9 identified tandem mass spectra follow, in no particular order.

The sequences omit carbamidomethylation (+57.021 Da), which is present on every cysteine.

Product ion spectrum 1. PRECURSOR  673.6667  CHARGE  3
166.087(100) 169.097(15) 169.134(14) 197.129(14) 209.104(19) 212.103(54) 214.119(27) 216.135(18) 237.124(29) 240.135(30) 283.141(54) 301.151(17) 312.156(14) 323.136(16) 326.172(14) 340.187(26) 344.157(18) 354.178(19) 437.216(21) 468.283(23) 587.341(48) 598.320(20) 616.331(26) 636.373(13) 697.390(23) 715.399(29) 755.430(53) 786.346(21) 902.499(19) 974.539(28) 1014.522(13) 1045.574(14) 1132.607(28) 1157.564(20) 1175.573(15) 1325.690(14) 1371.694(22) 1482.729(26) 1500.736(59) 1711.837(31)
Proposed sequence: ESLSKAVGKDCPVEPNAAF
Confidence in the match: 90%
Also possible: none in contention
Assigned peaks: 166.09: y1, 237.12: y2, 283.14: int. PNA, 301.15: int. GKD, 312.16: b3-H2O, 326.17: int. PVE, 354.18: int. PNAA, 598.32: b6-H2O, 616.33: b6, 697.39: b7-H2O, 715.40: b7, 1157.56: b11-H2O, 1175.57: b11, 1371.69: b13, 1482.73: b14-H2O, 1500.74: b14, 1711.84: b16

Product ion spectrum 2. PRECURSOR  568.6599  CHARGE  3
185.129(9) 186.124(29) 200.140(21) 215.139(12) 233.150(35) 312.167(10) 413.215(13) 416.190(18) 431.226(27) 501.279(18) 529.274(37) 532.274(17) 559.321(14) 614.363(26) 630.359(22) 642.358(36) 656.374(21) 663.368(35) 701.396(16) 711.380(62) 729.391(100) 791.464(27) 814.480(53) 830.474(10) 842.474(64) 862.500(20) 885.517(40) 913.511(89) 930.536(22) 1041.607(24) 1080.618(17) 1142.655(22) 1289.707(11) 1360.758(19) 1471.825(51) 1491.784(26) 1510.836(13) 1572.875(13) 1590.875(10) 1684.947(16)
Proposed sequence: SGRDIISIAKTGSGKTL
Confidence in the match: 99%
Also possible: none in contention
Assigned peaks: 185.13: int. IA, 186.12: int. GK, 200.14: int. AK, 215.14: y2-H2O, 233.15: y2, 416.19: b4, 501.28: a5, 529.27: b5, 614.36: a6, 642.36: b6, 663.37: y7, 701.40: a7, 711.38: b7-H2O, 729.39: b7, 791.46: y8, 814.48: a8, 842.47: b8, 862.50: y9, 885.52: a9, 913.51: b9, 1041.61: b10, 1142.66: b11, 1471.83: b15, 1572.88: b16

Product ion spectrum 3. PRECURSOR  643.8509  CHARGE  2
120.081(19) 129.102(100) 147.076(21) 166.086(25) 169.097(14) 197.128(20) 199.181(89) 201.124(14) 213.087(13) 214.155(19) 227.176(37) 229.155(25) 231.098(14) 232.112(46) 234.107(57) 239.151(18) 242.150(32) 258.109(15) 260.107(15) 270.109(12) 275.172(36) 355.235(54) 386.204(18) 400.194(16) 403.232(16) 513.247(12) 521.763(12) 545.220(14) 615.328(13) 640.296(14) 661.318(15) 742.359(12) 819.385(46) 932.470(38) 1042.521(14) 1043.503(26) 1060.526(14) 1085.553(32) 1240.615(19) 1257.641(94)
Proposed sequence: IIQLGTEEQKQ
Confidence in the match: 99%
Also possible: none in contention
Assigned peaks: 147.08: y1, 199.18: a2, 227.18: b2, 275.17: y2, 355.24: b3, 386.20: y3-NH3, 403.23: y3, 521.76: y9-H2O²⁺, 661.32: y5, 819.39: y7, 932.47: y8, 1042.52: y9-H2O, 1043.50: y9-NH3, 1060.53: y9

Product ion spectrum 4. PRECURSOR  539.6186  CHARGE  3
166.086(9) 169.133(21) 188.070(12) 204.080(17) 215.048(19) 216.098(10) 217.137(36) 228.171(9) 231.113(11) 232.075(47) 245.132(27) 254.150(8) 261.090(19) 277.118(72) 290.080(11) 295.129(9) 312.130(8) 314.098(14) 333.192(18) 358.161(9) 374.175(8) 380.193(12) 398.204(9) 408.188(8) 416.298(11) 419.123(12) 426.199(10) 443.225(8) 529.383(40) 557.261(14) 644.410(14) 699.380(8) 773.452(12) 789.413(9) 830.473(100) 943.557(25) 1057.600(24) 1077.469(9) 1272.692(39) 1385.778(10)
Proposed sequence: ACIGGTNLGEDIRKL
Confidence in the match: 99%
Also possible: none in contention
Assigned peaks: 204.08: a2, 216.10: int. TN, 232.08: b2, 358.16: int. EDI, 416.30: y3, 529.38: y4, 644.41: y5, 773.45: y6, 830.47: y7, 943.56: y8, 1057.60: y9, 1272.69: y12, 1385.78: y13

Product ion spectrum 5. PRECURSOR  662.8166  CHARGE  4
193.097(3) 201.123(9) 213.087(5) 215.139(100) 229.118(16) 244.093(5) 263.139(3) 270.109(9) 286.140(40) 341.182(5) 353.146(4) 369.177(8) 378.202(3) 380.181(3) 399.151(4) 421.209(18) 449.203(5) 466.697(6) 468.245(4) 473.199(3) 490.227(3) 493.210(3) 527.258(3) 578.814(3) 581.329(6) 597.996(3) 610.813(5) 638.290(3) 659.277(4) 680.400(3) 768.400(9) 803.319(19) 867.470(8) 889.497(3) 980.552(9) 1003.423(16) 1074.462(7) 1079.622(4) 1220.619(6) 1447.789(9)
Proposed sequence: KGDGDQSDPDGEPGDVVIVIQQKDH
Confidence in the match: 90%
Also possible: none in contention
Assigned peaks: 473.20: b5, 527.26: y4, 581.33: y10-NH3²⁺, 638.29: y5-NH3, 768.40: y6, 803.32: b8, 867.47: y7, 980.55: y8, 1079.62: y9, 1447.79: y13

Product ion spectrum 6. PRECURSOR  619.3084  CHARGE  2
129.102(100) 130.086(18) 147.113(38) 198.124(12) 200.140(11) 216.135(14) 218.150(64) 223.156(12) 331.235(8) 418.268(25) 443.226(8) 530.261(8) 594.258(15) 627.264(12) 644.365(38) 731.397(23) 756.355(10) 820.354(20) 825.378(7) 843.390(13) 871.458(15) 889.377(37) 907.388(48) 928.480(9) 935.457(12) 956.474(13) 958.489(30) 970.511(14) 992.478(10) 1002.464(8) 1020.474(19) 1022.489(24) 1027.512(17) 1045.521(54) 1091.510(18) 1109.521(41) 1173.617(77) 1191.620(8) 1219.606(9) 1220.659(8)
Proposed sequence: KSSGM[+15.9949]SPESIAK
Confidence in the match: 99%
Also possible: none in contention
Assigned peaks: 129.10: y1-H2O, 130.09: y1-NH3, 147.11: y1, 198.12: b2-H2O, 200.14: y2-H2O, 216.14: b2, 218.15: y2, 331.24: y3, 418.27: y4, 443.23: b5-CH4SO, 530.26: b6-CH4SO, 594.26: b6, 644.37: y6, 731.40: y7, 756.36: b8-CH4SO, 820.35: b8, 843.39: b9-CH4SO, 871.46: y9-CH4SO, 889.38: b9-H2O, 907.39: b9, 935.46: y9, 956.47: b10-CH4SO, 958.49: y10-CH4SO, 992.48: a10, 1002.46: b10-H2O, 1020.47: b10, 1022.49: y10, 1027.51: b11-CH4SO, 1045.52: y11-CH4SO, 1091.51: b11, 1109.52: y11

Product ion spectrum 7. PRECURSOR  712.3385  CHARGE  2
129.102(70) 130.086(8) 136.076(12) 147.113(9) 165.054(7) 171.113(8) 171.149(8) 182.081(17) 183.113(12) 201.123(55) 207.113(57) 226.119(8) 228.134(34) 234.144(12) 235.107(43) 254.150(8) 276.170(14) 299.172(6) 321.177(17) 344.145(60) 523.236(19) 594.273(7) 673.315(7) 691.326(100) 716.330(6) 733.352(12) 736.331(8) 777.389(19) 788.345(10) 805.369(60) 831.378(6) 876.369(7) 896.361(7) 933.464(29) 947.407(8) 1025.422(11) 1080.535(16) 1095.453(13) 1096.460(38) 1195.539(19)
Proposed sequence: DLDFKNPASDSSK
Confidence in the match: 99%
Also possible: none in contention
Assigned peaks: 129.10: y1-H2O, 130.09: y1-NH3, 147.11: y1, 201.12: a2, 234.14: y2, 276.17: int. FK, 321.18: y3, 344.15: b3, 523.24: y5, 594.27: y6, 673.32: y7-H2O, 691.33: y7, 716.33: b6-NH3, 733.35: b6, 788.35: y8-NH3, 805.37: y8, 933.46: y9, 1080.54: y10

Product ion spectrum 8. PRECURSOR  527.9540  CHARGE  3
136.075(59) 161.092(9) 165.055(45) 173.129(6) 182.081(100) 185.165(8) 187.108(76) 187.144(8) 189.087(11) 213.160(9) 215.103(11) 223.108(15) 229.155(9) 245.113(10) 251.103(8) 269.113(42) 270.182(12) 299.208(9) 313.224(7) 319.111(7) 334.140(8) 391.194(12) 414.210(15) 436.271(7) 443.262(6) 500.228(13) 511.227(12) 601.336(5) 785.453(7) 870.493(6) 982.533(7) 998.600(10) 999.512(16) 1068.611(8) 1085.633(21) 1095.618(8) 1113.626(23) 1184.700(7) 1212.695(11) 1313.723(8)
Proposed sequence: DVKKGEKNTIVTSY
Confidence in the match: 90%
Also possible: none in contention
Assigned peaks: 136.08: immonium Y, 161.09: int. TS-CO, 182.08: y1, 185.17: int. IV-CO, 187.11: a2, 189.09: int. TS, 213.16: int. IV, 215.10: b2, 251.10: y2-H2O, 269.11: y2, 443.26: int. KKGE, 785.45: b7, 982.53: b9-H2O, 1085.63: a10, 1095.62: b10-H2O, 1113.63: b10, 1184.70: a11, 1212.70: b11

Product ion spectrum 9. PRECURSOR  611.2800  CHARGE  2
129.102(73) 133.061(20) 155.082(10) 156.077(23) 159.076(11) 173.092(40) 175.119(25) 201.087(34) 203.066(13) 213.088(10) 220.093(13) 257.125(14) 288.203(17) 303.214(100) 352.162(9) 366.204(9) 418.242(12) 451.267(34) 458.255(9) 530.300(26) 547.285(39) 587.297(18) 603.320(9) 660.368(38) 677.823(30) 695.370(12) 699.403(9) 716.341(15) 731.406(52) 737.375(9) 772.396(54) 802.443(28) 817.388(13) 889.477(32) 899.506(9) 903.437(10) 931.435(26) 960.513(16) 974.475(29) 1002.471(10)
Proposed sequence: RMAVEETNASN
Confidence in the match: 90%
Also possible: none in contention
Assigned peaks: 133.06: y1, 203.07: y2-NH3, 220.09: y2, 458.26: b4, 587.30: b5, 716.34: b6, 817.39: b7, 903.44: a8, 931.44: b8, 974.48: a9, 1002.47: b9

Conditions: organism=Caenorhabditis elegans. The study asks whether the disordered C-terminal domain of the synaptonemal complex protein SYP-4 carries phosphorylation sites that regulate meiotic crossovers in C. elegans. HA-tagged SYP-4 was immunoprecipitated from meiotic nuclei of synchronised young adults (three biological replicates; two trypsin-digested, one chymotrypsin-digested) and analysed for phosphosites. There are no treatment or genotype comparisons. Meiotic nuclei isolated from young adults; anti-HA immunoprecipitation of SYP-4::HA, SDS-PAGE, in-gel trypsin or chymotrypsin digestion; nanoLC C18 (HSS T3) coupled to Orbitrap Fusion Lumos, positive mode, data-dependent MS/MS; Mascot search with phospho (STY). The protein sample was treated with chymotrypsin for digestion.